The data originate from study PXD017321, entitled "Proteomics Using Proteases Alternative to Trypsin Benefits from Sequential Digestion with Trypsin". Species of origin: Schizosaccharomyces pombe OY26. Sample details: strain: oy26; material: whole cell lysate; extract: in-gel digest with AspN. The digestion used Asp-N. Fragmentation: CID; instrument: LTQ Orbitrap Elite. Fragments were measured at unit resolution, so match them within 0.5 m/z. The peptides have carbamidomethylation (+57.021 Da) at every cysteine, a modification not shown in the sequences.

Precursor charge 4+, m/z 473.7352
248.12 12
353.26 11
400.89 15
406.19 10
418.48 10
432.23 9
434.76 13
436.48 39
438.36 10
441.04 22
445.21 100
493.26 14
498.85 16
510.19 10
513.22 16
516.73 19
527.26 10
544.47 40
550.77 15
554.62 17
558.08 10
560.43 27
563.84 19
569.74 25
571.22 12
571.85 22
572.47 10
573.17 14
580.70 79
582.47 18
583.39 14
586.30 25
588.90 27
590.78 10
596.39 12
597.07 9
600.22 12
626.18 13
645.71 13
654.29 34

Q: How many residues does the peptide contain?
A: The peptide is 14 residues long.

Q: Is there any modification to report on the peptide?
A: No modifications to list.

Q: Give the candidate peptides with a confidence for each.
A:
* DARNEFYRFFNERK [0.99]

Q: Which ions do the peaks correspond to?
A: y3 = 432.23, y7²⁺ = 498.85, y8²⁺ = 580.70, y9²⁺ = 654.29, y9³⁺ = 436.48, b5 = 586.30, b9²⁺ = 600.22

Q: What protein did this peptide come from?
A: Phosphoribosylformylglycinamidine synthase (ade3, O14228), residues 1135 to 1148.

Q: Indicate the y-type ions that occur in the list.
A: y3, y7, y8 and y9.